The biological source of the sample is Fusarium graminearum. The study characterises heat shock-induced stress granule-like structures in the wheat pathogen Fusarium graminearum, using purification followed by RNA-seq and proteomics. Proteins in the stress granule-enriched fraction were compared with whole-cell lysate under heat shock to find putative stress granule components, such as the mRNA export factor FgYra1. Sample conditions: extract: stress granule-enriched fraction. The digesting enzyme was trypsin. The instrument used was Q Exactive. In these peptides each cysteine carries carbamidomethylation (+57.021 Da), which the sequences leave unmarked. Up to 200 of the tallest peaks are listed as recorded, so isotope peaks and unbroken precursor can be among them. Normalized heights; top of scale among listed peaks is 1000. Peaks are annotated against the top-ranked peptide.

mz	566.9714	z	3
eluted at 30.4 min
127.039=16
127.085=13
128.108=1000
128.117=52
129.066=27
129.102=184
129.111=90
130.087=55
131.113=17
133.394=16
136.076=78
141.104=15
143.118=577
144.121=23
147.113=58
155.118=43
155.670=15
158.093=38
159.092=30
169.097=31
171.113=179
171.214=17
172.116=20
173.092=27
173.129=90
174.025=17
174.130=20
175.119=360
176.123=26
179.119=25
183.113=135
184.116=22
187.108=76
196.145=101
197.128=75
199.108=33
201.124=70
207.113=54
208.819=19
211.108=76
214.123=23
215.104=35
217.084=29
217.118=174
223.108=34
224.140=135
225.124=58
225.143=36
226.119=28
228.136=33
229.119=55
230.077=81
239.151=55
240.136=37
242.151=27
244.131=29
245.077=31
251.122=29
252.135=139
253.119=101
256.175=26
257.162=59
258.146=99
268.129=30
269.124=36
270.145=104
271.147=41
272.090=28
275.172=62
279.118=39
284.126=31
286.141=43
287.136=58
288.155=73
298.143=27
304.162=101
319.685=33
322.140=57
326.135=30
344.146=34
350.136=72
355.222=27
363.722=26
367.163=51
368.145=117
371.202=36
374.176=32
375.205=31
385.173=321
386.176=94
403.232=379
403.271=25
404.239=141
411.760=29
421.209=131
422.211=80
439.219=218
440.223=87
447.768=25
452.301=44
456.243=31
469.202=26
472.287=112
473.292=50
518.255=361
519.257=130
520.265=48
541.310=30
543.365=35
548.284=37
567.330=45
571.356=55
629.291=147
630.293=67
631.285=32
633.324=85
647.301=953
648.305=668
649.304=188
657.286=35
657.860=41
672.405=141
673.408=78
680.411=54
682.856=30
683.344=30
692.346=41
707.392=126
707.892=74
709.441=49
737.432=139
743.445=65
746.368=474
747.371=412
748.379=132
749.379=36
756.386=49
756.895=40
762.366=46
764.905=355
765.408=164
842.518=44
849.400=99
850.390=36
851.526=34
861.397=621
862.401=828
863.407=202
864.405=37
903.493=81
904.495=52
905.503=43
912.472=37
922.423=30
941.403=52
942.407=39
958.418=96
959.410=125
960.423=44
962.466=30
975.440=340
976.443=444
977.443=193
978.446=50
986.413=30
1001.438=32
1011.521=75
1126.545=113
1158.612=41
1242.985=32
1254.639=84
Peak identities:
143.118,a2
764.905,y13^2
129.102,y1-H2O
171.113,b2
765.408,y13^2+i
737.432,b7
707.392,y12^2
849.400,y7
258.146,a3
633.324,y5
707.892,y12^2+i
275.172,y2
257.162,y2-H2O
147.113,y1
130.087,y1-NH3
709.441,a7
756.386,y13-NH3^2
762.366,y6
286.141,b3
657.860,y11^2
1158.612,y10
756.895,y13-NH3^2+i
319.685,b6^2
268.129,b3-H2O
541.310,b5
403.271,y3
144.121,a2+i
172.116,b2+i
Proposed peptides: {"GIDVRPVLSEDDKQK": "99%"}
Mods: none; Monoisotopic mass: 1697.8948 Da; Mass error: -1.4 ppm; Intensity explained: 16%; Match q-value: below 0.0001; Organism: Gibberella zeae; Precursor neutral mass: 1697.892 Da; Order not shown by the fragments: G1-I2